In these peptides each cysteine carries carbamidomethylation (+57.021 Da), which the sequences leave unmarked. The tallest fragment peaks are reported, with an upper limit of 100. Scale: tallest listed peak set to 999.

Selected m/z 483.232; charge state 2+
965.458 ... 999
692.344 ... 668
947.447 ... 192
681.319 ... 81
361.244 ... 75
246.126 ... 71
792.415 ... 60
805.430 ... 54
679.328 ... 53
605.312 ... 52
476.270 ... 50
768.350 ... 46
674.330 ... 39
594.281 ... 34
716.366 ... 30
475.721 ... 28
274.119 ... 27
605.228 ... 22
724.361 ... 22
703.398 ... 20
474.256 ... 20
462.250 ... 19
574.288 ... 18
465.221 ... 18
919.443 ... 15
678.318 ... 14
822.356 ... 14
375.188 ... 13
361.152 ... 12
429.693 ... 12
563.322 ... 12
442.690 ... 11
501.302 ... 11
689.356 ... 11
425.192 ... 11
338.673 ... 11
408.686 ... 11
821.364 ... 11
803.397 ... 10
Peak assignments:
| m/z | ion |
|---|---|
| 361.24 | y2 +K[+86.0368]K |
| 476.27 | y3 +D |
| 605.31 | y4 +E |
| 692.34 | y5 +S |
| 805.43 | y6 +L |
| 274.12 | b2 +CL |
| 361.15 | b3 +S |
| 605.23 | b5 +ED |
| 674.33 | y5-H2O |
| 246.13 | a2 |
| 965.46 | prec |
Sequence: CLSEDK[+86.0368]K
Certainty: 85%
Alternative assignments: CLSEDKK[+86.0368] (5%)
Modified residues: hydroxyisobutyrylation on K6; Chemical formula: C39H68N10O16S; Theoretical neutral mass: 964.4535 Da; Intensity explained: 72%; Precursor neutral mass: 964.449 Da; Residues the ladder does not order: K6-K7

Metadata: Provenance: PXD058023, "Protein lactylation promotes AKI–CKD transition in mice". Sample: Mus musculus. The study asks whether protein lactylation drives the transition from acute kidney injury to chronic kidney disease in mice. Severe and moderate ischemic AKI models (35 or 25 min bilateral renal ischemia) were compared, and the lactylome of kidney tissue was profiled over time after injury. The sample: material: kidney. The proteins had been digested by trypsin. Instrument used: timsTOF Pro. Fragment m/z values are singly charged equivalents where a charge could be assigned, and as recorded otherwise.